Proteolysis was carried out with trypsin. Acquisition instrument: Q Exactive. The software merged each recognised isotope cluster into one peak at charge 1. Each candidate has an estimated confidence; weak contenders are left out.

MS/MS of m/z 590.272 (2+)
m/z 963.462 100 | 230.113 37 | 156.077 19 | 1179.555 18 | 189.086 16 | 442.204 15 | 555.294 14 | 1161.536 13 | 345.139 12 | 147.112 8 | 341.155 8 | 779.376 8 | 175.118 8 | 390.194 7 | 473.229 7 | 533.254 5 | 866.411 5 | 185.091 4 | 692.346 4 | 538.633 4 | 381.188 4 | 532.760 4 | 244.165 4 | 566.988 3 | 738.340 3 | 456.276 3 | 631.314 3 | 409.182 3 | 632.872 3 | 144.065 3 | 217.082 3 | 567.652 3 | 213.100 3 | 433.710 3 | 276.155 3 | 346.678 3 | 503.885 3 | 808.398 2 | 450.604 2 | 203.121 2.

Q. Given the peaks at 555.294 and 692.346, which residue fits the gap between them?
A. The difference is 137.052, which corresponds to histidine (H), residue mass 137.059.

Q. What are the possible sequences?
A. DTPSSHITGAGH
Confidence: near certain, 99%

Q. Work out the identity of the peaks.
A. y1 156.08; int(PS) 185.09; a2 189.09; y2 213.10; b2 217.08; int(TGA) 230.11; y4 341.16; y7^2+ 346.68; y8-18^2+ 381.19; y8^2+ 390.19; int(PSSH) 409.18; y9^2+ 433.71; y5 442.20; y10-18^2+ 473.23; y11^2+ 532.76; y6 555.29; y7 692.35; b7 738.34; y8 779.38; y9 866.41; y10 963.46

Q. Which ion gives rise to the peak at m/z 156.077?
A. The signal at m/z 156.077 corresponds to y1, namely the last residue (H), charge 1+.

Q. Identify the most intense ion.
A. That peak, m/z 963.462, is y10: the last 10 residues (PSSHITGAGH), charge 1+.

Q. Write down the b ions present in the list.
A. b2 and b7.